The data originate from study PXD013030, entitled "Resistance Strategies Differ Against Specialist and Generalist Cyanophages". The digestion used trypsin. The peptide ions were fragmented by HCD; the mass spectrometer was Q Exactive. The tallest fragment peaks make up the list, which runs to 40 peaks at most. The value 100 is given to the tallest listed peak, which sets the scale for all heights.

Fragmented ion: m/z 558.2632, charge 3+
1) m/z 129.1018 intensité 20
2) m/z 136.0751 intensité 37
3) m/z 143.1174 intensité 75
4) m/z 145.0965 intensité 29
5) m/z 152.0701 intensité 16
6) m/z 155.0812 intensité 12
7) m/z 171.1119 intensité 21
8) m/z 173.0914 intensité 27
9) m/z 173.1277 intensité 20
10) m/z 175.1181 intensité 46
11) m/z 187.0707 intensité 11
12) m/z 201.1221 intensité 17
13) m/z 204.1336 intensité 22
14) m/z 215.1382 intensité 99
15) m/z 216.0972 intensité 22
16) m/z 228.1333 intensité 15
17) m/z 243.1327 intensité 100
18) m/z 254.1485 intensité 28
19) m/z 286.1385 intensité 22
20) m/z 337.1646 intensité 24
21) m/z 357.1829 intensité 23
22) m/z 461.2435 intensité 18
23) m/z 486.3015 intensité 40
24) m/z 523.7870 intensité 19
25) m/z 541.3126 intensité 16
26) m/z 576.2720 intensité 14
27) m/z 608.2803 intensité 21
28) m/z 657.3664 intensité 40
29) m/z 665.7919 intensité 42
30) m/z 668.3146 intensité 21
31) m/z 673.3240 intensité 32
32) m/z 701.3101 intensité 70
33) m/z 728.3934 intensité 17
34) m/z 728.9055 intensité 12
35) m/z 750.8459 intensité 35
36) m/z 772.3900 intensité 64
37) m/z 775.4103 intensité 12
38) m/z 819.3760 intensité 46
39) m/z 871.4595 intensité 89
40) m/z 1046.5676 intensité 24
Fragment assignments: 204.13 y2 +GK; 608.28 y5 +WSM; 819.38 y7 +PN; 665.79 y12++; 701.31 y13++ +A; 750.85 y14++ +V; 173.09 b2 +AT; 129.10 y1-H2O; 155.08 b2-H2O; 254.15 b3-H2O; 145.10 a2; 286.14 int VAD
Putative peptide: ATVADATSHPNWSMGK (90%)
Modifications: none
Precursor mass error: +0.2 ppm
Neutral mass: 1671.768 Da
Residues whose order the peaks leave open: A1-T2, D5-H9, P10-N11, W12-M14, G15-K16